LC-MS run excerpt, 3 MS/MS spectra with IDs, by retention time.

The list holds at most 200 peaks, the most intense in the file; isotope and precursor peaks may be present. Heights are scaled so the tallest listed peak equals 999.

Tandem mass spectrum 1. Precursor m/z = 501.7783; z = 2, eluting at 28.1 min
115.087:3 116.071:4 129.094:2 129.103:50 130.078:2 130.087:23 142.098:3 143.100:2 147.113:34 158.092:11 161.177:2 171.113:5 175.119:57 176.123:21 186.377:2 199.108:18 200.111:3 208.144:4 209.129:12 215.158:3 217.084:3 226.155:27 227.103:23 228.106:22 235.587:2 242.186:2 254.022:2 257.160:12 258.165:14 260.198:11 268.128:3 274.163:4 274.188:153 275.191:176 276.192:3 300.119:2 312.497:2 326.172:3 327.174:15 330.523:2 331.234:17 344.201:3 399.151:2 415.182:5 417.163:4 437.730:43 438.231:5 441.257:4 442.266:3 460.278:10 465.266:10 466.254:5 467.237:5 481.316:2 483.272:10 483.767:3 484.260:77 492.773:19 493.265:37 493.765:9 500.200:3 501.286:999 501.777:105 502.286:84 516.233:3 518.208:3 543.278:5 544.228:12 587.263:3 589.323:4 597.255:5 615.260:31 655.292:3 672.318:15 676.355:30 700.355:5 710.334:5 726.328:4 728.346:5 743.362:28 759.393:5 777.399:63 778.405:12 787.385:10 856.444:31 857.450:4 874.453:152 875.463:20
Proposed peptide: KPTSEEALK [confident]
PTMs: none
Bonds covered: 8 of 8
Identified fragments: y1-H2O at 129.103; y1-NH3 at 130.087; y1 at 147.113; b4-NH3(2+) at 199.108; b2-H2O at 208.144; b2-NH3 at 209.129; int(SE) at 217.084; b2 at 226.155; y2-H2O at 242.186; y2 at 260.198; y3 at 331.234; int(PTSE) at 415.182; int(SEEA) at 417.163; y8(2+) at 437.730; y8(2+) 13C at 438.231; y4-H2O at 442.266; y4 at 460.278; prec-H2O(2+) at 492.773; prec-NH3(2+) at 493.265; prec-NH3(2+) 13C at 493.765; prec(2+) at 501.777; b5 at 543.278; int(PTSEE) at 544.228; y5 at 589.323; int(PTSEEA) at 615.260; b6-NH3 at 655.292; b6 at 672.318; y6 at 676.355; b7-NH3 at 726.328; b7 at 743.362; y7-H2O at 759.393; y7 at 777.399; y7 13C at 778.405; b8 at 856.444; b8 13C at 857.450; y8 at 874.453; y8 13C at 875.463

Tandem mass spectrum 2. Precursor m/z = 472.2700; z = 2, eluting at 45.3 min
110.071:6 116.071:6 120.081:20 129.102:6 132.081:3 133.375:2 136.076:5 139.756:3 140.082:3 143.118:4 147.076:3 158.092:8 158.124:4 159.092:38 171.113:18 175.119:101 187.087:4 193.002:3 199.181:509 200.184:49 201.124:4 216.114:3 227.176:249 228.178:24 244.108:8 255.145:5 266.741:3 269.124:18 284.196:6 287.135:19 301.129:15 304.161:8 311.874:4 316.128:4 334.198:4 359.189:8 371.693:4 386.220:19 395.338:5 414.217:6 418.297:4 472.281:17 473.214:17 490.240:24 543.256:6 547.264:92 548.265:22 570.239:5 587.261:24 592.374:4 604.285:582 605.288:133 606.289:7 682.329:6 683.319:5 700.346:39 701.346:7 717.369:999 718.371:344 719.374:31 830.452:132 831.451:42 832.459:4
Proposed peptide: LLLGGWER [fairly confident]
PTMs: none
Bonds covered: 7 of 7
Identified fragments: int(LG-CO) at 143.118; y1-NH3 at 158.092; W immonium at 159.092; int(LG) at 171.113; y1 at 175.119; a2 at 199.181; a2 13C at 200.184; int(GW-CO) at 216.114; b2 at 227.176; b2 13C at 228.178; int(GW) at 244.108; int(LLG) at 284.196; y2-NH3 at 287.135; int(GGW) at 301.129; y2 at 304.161; int(WE) at 316.128; y6(2+) at 359.189; int(LGGW) at 414.217; y3 at 490.240; y4 at 547.264; y4 13C at 548.265; y5-NH3 at 587.261; y5 at 604.285; y5 13C at 605.288; y5 13C2 at 606.289; y6-NH3 at 700.346; y6-NH3 13C at 701.346; y6 at 717.369; y6 13C at 718.371; y6 13C2 at 719.374; y7 at 830.452; y7 13C at 831.451; y7 13C2 at 832.459

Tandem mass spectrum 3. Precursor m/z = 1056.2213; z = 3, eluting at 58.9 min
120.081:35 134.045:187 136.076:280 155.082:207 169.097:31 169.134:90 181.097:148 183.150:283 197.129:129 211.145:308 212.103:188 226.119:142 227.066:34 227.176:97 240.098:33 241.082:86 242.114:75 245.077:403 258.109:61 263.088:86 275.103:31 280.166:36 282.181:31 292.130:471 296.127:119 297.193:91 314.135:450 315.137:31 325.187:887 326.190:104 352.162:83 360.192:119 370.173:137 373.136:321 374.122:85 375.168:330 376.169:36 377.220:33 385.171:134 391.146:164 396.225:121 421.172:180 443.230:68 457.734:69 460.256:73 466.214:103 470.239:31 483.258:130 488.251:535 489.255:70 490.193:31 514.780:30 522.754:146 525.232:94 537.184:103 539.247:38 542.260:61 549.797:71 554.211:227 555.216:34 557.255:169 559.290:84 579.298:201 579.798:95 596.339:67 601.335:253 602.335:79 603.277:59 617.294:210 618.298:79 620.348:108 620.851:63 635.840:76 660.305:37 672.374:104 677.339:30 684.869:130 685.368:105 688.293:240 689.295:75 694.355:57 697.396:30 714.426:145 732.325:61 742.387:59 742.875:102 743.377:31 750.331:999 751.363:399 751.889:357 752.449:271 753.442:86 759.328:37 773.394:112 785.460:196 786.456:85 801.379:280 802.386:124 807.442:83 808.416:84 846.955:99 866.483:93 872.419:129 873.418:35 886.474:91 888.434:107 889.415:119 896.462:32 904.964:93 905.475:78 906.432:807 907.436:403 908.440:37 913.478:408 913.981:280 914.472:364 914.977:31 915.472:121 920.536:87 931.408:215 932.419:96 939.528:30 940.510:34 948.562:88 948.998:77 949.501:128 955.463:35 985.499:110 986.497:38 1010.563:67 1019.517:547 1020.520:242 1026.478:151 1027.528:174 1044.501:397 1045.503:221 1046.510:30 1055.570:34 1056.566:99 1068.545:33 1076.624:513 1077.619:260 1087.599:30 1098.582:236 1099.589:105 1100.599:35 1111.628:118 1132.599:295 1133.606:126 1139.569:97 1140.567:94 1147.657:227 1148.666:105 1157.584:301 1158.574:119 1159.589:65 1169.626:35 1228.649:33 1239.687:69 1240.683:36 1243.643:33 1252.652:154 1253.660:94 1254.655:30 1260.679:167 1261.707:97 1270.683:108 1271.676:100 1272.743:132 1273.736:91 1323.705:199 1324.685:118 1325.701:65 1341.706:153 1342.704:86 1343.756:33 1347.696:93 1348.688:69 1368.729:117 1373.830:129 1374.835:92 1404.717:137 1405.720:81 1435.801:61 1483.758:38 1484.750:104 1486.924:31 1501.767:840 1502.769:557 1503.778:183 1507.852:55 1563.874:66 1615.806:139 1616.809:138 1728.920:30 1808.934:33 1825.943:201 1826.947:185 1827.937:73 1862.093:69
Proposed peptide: ATAPTDPNYIILAPLNPGSQLLRPVYQED [confident]
PTMs: none
Bonds covered: 18 of 28
Identified fragments: y1 at 134.045; Y immonium at 136.076; b2-H2O at 155.082; int(AP) at 169.097; int(PV-CO) at 169.134; int(PL-CO) at 183.150; int(PV) at 197.129; int(PL) at 211.145; int(PN) at 212.103; b3-H2O at 226.119; int(II) at 227.176; int(QE-H2O) at 240.098; int(PGS) at 242.114; y2-H2O at 245.077; int(QE) at 258.109; y2 at 263.088; int(LAP) at 282.181; int(YQ) at 292.130; int(PTD-H2O) at 296.127; int(PTD) at 314.135; int(PTD) 13C at 315.137; int(PLN) at 325.187; int(PLN) 13C at 326.190; int(PVY) at 360.192; int(PGSQ) at 370.173; y3-H2O at 373.136; y3-NH3 at 374.122; int(PNY) at 375.168; int(PNY) 13C at 376.169; int(APTD) at 385.171; y3 at 391.146; int(APLN) at 396.225; int(YQE) at 421.172; int(PGSQL) at 483.258; int(PNYI) at 488.251; int(PNYI) 13C at 489.255; int(DPNY) at 490.193; int(PTDPN) at 525.232; y4-NH3 at 537.184; b6-H2O at 539.247; y4 at 554.211; y4 13C at 555.216; b6 at 557.255; int(PGSQLL) at 596.339; int(PNYII) at 601.335; int(PNYII) 13C at 602.335; int(PVYQE) at 617.294; int(PVYQE) 13C at 618.298; int(PTDPNY) at 688.293; int(PTDPNY) 13C at 689.295; y12-NH3(2+) at 694.355; y6-H2O at 732.325; y13-H2O(2+) at 742.387; y13-NH3(2+) at 742.875; y13-NH3(2+) 13C at 743.377; y6 at 750.331; y14(2+) at 808.416; y7-NH3 at 889.415; y16-NH3(2+) at 904.964; y7 at 906.432; y7 13C at 907.436; y7 13C2 at 908.440; y16(2+) at 913.478; y16(2+) 13C at 913.981; b9 at 931.408; b9 13C at 932.419; y17(2+) at 948.998; y17(2+) 13C at 949.501; y8 at 1019.517; y8 13C at 1020.520; b10 at 1044.501; b10 13C at 1045.503; b10 13C2 at 1046.510; y9 at 1132.599; y9 13C at 1133.606; b11-H2O at 1139.569; b11-H2O 13C at 1140.567; b11 at 1157.584; y10-NH3 at 1243.643; b12-H2O at 1252.652; b12-H2O 13C at 1253.660; b12-H2O 13C2 at 1254.655; b12 at 1270.683; b12 13C at 1271.676; b13-H2O at 1323.705; b13-NH3 at 1324.685; b13 at 1341.706; b13 13C at 1342.704; y11 at 1347.696; y11 13C at 1348.688; y12 at 1404.717; y12 13C at 1405.720; y13-H2O at 1483.758; y13-NH3 at 1484.750; y13 at 1501.767; y13 13C at 1502.769; y13 13C2 at 1503.778; y14 at 1615.806; y14 13C at 1616.809; y16-NH3 at 1808.934; y16 at 1825.943; y16 13C at 1826.947; y16 13C2 at 1827.937

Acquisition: The sample was taken from Homo sapiens. The experiment used HCD for fragmentation.